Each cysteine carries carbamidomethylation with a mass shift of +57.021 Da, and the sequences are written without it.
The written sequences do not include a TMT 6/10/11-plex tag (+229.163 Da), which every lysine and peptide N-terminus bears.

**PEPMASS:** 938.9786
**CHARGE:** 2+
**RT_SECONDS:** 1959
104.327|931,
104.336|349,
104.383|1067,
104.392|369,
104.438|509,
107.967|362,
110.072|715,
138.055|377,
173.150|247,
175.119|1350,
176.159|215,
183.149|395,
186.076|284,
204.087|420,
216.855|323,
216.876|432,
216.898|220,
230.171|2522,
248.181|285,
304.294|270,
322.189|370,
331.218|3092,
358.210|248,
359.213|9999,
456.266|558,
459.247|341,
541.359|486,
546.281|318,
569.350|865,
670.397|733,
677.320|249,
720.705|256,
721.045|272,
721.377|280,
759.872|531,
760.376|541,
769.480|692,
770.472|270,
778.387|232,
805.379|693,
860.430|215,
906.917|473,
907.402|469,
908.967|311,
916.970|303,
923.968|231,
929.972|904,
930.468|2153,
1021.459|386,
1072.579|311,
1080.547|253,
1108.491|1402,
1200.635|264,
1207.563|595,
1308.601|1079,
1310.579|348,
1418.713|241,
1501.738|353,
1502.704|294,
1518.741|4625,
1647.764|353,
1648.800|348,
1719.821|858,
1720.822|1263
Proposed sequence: EPITVSSEQMSHFR
Chance of being right: 0.99
Monoisotopic mass: 1875.9352 Da | Mass error: +4.0 ppm | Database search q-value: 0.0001 | Species: Rattus norvegicus
Annotated peaks: 359.213 is b(1) | 1518.741 is y(13) | 331.218 is a(1) | 230.171 is intact tag | 930.468 is prec-NH3++ | 1108.491 is y(9) | 175.119 is y(1) | 1308.601 is y(11) | 929.972 is prec-H2O++ | 569.350 is b(3) | 670.397 is b(4) | 110.072 is immonium H | 805.379 is y(6) | 769.480 is b(5) | 1207.563 is y(10) | 456.266 is b(2) | 760.376 is y(13)++ 13C | 759.872 is y(13)++ | 541.359 is a(3) | 1021.459 is y(8) | 322.189 is y(2) | 1501.738 is y(13)-NH3 | 459.247 is y(3) | 546.281 is y(4) | 1072.579 is b(8) | 1200.635 is b(9) | 677.320 is y(5) | 1418.713 is b(11) | 778.387 is b(12)++

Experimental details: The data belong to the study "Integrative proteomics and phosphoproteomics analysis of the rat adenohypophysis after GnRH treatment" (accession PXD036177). The biological source of the sample is Rattus norvegicus. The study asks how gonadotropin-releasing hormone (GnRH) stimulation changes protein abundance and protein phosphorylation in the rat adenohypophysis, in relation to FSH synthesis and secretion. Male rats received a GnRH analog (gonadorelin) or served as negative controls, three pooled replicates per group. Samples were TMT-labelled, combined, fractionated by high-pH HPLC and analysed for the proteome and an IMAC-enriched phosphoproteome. Experimental condition: material: adenohypophysis; multiplexed conditions: negative control and GnRH (gonadorelin) treated. Digestion was done with trypsin. Tandem mass spectra were obtained on Q Exactive HF by means of HCD fragmentation.